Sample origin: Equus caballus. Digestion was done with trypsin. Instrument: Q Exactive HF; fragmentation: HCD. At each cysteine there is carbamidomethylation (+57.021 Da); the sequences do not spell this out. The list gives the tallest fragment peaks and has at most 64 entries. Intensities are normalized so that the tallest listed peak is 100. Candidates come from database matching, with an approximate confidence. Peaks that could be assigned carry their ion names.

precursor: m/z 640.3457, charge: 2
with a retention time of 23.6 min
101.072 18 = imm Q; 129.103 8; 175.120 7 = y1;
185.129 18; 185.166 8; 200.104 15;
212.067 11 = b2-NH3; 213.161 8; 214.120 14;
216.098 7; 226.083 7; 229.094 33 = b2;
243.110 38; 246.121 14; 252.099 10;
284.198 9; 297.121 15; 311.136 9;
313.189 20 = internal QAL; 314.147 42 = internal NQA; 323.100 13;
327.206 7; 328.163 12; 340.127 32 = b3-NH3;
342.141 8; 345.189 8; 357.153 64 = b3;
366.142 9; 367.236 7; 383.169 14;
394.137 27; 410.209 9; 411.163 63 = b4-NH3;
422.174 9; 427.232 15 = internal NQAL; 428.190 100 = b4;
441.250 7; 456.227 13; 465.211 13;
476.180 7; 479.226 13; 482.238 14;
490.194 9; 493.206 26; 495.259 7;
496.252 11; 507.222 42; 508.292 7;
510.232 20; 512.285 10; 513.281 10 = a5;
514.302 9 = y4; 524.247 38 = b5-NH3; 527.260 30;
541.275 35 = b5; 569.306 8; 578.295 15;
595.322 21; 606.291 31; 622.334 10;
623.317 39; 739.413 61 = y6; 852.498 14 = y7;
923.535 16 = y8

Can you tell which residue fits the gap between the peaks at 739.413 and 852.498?
The gap equals 113.085 and corresponds to leucine or isoleucine (L/I), which has a residue mass of 113.084.

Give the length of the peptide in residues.
It has 11 residues.

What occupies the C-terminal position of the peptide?
That is arginine (R).

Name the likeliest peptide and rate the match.
NNQALPQPIER
Confidence: 99%

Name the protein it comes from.
Immunoglobulin gamma 1 heavy chain constant region (IGHC1, Q95M34), residues 212 to 222 (not unique: other genes encoding it, 1).

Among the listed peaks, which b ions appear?
b2, b3, b4 and b5.

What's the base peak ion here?
At m/z 428.190: b4, corresponding to the first 4 residues (NNQA), charge 1+.

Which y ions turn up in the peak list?
y1, y4, y6, y7 and y8.